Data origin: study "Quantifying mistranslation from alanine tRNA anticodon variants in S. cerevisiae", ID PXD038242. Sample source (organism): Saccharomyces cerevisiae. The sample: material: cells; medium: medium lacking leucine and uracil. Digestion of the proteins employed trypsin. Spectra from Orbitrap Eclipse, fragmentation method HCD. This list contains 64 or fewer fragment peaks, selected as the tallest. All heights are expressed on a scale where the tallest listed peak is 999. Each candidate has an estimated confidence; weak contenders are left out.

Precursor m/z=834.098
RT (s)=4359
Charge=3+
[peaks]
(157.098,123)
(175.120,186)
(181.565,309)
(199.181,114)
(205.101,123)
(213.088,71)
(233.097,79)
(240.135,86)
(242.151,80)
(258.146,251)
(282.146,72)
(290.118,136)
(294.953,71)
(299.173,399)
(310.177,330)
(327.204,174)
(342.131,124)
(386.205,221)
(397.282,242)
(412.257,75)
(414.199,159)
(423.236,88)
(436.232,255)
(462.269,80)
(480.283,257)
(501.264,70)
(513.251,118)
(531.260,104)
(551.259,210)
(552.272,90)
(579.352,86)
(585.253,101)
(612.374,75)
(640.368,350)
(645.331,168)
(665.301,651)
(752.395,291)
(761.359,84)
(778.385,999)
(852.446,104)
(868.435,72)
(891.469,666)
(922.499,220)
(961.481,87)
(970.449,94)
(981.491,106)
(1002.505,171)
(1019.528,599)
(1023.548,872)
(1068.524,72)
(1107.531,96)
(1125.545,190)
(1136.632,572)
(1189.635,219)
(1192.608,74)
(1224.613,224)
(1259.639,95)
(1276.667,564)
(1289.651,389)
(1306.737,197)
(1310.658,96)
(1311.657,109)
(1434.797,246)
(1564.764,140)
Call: LLK(+42.01)GGEPDESGVSK(+42.01)QILNDFNR
Confidence: likely, 80%
Precursor neutral mass: 2499.272 Da
Marked peaks: [(778.385, "y6"), (891.469, "y7"), (665.301, "y5"), (1019.528, "y8"), (1276.667, "y10"), (299.173, "int(K(+42.01)Q)"), (640.368, "b6"), (436.232, "y3"), (258.146, "int(SK(+42.01))"), (397.282, "b3"), (1224.613, "b12"), (386.205, "int(SK(+42.01)Q)"), (1189.635, "y9"), (551.259, "y4"), (1125.545, "b11"), (175.120, "y1"), (1002.505, "y8-NH3"), (414.199, "int(K(+42.01)GGE)"), (342.131, "int(EPD)"), (157.098, "int(GV)"), (199.181, "a2"), (1311.657, "b13"), (981.491, "b9"), (852.446, "b8"), (585.253, "int(PDESGV)"), (1107.531, "b11-H2O"), (1259.639, "y10-NH3"), (240.135, "int(SK(+42.01)-H2O)"), (761.359, "y6-NH3"), (242.151, "int(QI)"), (612.374, "a6"), (412.257, "int(K(+42.01)QI)"), (1068.524, "b10"), (213.088, "int(PD)"), (501.264, "y8-H2O++")]